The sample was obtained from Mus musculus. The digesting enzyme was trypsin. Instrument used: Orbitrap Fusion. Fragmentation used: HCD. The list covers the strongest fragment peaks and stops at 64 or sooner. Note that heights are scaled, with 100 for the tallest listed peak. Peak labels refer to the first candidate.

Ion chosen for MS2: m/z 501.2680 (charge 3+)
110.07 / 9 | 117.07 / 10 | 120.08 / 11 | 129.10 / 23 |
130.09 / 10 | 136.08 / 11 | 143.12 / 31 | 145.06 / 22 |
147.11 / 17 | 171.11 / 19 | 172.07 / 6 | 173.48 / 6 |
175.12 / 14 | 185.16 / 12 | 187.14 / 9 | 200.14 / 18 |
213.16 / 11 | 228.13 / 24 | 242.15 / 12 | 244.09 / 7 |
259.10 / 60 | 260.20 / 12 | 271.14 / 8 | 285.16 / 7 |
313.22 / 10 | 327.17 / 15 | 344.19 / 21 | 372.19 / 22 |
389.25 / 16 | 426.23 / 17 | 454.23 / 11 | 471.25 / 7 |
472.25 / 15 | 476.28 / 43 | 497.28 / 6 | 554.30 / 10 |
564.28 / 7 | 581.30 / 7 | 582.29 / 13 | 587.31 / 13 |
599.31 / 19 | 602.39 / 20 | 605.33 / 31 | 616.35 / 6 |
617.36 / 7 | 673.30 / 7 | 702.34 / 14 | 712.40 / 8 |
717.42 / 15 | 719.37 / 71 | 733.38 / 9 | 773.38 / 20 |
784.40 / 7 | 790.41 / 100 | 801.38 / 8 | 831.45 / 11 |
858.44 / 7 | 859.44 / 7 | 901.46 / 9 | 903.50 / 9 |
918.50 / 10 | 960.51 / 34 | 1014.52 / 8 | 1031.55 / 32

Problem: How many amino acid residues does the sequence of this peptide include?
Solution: 14 residues in total.

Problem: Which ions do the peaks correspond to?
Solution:
147.11,y1+ +K
389.25,y2+ +K(+114.04)
476.28,y3+ +S
605.33,y4+ +E
719.37,y5+ +N
790.41,y6+ +A
960.51,y8+ +GI
1031.55,y9+ +A
145.06,b2+ +SG
259.10,b3+ +N
372.19,b4+ +I
471.25,b5+ +V
599.31,b7+ +AG
712.40,b8+ +I
129.10,y1-H2O+
130.09,y1-NH3+
587.31,y4-H2O+
702.34,y5-NH3+
773.38,y6-NH3+
472.25,y8-NH3++
1014.52,y9-NH3+
454.23,b5-NH3+
581.30,b7-H2O+
582.29,b7-NH3+
117.07,a2+
344.19,a4+
143.12,int. VA-CO
171.11,int. VA
172.07,int. GN
185.16,int. IV-CO
200.14,int. NI-CO
213.16,int. IV
228.13,int. NI
242.15,int. AGI
244.09,int. NE
285.16,int. GNI

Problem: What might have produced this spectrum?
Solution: {"SGNIVAGIANESK(+114.04)K": 0.99}

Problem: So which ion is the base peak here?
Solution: Ion y6+ is the peak at m/z 790.41: the last 6 residues (ANESKK), charge 1+.

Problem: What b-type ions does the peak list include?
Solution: b2, b3, b4, b5, b7 and b8.